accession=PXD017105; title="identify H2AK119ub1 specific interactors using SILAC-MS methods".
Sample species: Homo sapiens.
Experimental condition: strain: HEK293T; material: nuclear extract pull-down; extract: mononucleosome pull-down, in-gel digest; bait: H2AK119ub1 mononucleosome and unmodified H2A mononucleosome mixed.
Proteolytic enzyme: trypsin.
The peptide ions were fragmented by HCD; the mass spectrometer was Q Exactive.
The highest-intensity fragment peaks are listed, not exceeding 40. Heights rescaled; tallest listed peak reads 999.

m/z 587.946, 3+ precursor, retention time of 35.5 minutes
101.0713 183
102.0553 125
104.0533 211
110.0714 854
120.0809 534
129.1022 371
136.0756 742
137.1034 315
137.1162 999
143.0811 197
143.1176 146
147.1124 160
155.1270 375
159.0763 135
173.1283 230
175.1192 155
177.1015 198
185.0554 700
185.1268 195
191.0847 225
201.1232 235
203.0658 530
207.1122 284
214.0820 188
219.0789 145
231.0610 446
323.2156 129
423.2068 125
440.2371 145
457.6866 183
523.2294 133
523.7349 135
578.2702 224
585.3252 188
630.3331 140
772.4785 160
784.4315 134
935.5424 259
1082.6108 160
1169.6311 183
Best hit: DDGSSMSFYVR[Label:13C(6)15N(4)]PSPAK[Label:13C(6)15N(2)]
Reliability: fairly high
Not ruled out: -
Formula: C63[13C]12H114N14[15N]6O26S | Share of listed intensity explained: 42% | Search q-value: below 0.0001 | Organism: Homo sapiens | Measured neutral mass: 1760.816 Da
Peak identities:
- 104.05: imm. M
- 120.08: imm. F
- 136.08: imm. Y
- 137.12: y1-H2O
- 155.13: y1
- 203.07: a2
- 231.06: b2
- 323.22: y3
- 585.33: y10 2+
- 772.48: y7
- 935.54: y8
- 1082.61: y9